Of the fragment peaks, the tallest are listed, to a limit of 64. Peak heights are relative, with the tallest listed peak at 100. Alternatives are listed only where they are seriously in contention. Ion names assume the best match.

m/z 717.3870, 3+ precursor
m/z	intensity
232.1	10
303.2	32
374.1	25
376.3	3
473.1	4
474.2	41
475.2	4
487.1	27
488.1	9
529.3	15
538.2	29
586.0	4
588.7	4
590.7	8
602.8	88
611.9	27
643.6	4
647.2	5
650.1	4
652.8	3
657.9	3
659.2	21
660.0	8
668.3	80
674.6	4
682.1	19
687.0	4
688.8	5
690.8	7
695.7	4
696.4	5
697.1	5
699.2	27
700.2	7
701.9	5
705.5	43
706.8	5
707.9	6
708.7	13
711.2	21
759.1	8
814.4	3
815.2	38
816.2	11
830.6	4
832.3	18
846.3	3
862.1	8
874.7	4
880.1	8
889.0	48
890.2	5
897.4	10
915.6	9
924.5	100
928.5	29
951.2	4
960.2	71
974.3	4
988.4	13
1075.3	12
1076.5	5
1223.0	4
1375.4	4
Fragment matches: 232.1: y2+, 303.2: y3+, 374.1: y4+, 487.1: y5+, 815.2: y8+, 928.5: y9+, 538.2: y10++, 588.7: y11++, 652.8: y12++, 696.4: y13++, 474.2: b2+, 759.1: b5+, 846.3: b6+, 974.3: b7+, 611.9: b9++, 668.3: b10++, 832.3: b13++, 889.0: b14++, 924.5: b15++, 960.2: b16++, 988.4: b17++, 699.2: y7-NH3+, 602.8: b9-H2O++, 659.2: b10-H2O++, 708.7: b11-H2O++, 880.1: b14-H2O++, 915.6: b15-H2O++, 1075.3: y10+ or b8+, 711.2: precursor-H2O+++, 475.2: b2+ isotope, 488.1: y5+ isotope, 700.2: y7-NH3+ isotope, 816.2: y8+ isotope
Leading candidate: [+229.1629]-MIPSTSQTFLVNDLAAGR 0.99
Calculated monoisotopic mass: 2149.1404 Da
Precursor mass error: -0.6 ppm
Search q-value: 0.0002
Protein's organism: Mus musculus
Precursor neutral mass: 2149.139 Da
Order not fixed by the main ion series: M1-I2, P3-T5, V11-D13

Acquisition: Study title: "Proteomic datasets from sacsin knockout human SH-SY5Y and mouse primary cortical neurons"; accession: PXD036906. Species sampled: Mus musculus. Proteins were proteolysed with trypsin. Spectra were acquired by CID fragmentation. Expect fragment mass errors of up to 0.5 m/z.